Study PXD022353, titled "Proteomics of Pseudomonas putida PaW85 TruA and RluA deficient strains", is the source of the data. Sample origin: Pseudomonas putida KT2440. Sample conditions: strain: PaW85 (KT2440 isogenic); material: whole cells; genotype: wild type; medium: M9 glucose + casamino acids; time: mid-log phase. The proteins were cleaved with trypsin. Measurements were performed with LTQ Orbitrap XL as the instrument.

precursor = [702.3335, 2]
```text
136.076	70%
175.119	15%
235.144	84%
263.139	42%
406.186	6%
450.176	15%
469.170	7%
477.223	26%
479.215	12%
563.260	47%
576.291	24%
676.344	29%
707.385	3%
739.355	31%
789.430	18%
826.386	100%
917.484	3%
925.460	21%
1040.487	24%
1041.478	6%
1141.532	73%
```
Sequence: VYTDVSYVAC[+57.0215]AR, probability 0.99
Mods: carbamidomethylation on C10
Chemical formula: C61H94N16O20S
Error: -1.9 ppm
Share of listed intensity explained: 81%
Protein: Bifunctional protein PutA (putA, Q88D80)
Residues: 458-469
Fragment matches:
175.119	y1
406.186	y3
477.223	y4
576.291	y5
739.355	y6
826.386	y7
925.460	y8
1040.487	y9
1141.532	y10
263.139	b2
479.215	b4
235.144	a2
136.076	immonium Y